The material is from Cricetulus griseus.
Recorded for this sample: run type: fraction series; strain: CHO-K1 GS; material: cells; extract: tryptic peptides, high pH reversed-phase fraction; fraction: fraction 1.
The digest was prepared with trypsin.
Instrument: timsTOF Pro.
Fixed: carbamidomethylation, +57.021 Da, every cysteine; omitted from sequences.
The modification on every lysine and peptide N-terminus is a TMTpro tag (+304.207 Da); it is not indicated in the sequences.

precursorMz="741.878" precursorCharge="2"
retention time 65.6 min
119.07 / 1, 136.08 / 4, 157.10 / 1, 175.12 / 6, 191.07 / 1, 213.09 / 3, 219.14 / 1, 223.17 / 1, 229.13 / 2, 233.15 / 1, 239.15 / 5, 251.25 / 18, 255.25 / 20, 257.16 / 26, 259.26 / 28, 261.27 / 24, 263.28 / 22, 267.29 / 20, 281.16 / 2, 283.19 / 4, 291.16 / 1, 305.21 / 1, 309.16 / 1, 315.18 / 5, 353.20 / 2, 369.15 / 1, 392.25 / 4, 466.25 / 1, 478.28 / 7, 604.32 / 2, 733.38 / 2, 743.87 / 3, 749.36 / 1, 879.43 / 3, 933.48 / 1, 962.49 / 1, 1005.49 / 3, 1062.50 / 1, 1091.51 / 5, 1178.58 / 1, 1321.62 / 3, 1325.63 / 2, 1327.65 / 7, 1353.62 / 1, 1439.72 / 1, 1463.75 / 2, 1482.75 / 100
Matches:
1. SPDTANDGFVR (confidence 0.99)
Modifications: only the fixed ones
Theoretical neutral mass: 1481.7435 Da
Backbone bonds with an ion: 5 of 10
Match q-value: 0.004
Measured neutral mass: 1481.741 Da
Annotation:
  1482.75 precursor
  257.16 y2-NH3
  478.28 y4
  175.12 y1
  1091.51 y10
  392.25 b1
  879.43 y8
  1005.49 b7
  604.32 b3
  1062.50 b8
  305.21 intact tag